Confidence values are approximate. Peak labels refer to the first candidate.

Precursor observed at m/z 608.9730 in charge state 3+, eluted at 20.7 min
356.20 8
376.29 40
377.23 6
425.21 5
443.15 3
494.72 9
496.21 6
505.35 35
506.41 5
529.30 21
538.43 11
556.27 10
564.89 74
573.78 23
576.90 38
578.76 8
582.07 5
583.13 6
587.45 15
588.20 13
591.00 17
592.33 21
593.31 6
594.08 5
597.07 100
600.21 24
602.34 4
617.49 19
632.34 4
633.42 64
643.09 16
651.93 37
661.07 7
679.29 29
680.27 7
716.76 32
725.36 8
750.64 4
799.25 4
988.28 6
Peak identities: 376.29: y1, 505.35: y2, 592.33: y3, 679.29: y4, 597.07: y9 2+, 633.42: b4, 494.72: b7 2+, 538.43: b8 2+, 573.78: b9 2+, 617.49: b10 2+, 725.36: b12 2+, 529.30: b8-H2O 2+, 564.89: b9-H2O 2+, 651.93: b11-H2O 2+, 377.23: y1 isotope, 506.41: y2 isotope, 593.31: y3 isotope, 680.27: y4 isotope
Interpretation: (+229.16)-SC(+57.02)GVPEESASSEK(+229.16) (confidence 99%)
Mass error: -0.3 ppm | Cleavages seen: 7 of 12 | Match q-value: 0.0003 | Protein match: DDB1- and CUL4-associated factor 6 (DCAF6, Q58WW2) | Position in protein: 592-604 | Observed mass: 1823.897 Da | Order not shown by the fragments: S1-V4, P5-E7

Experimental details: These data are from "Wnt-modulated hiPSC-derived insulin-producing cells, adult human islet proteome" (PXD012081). Species: Homo sapiens. Experimental condition: run type: fraction series; material: hiPSC-derived pancreatic endocrine cells and adult pancreatic islets (mixed in TMT pool); extract: basic pH reversed-phase peptide fraction. Digestion enzyme: trypsin. Instrument: Orbitrap Fusion, CID. Fragment m/z values are accurate only to about 0.5.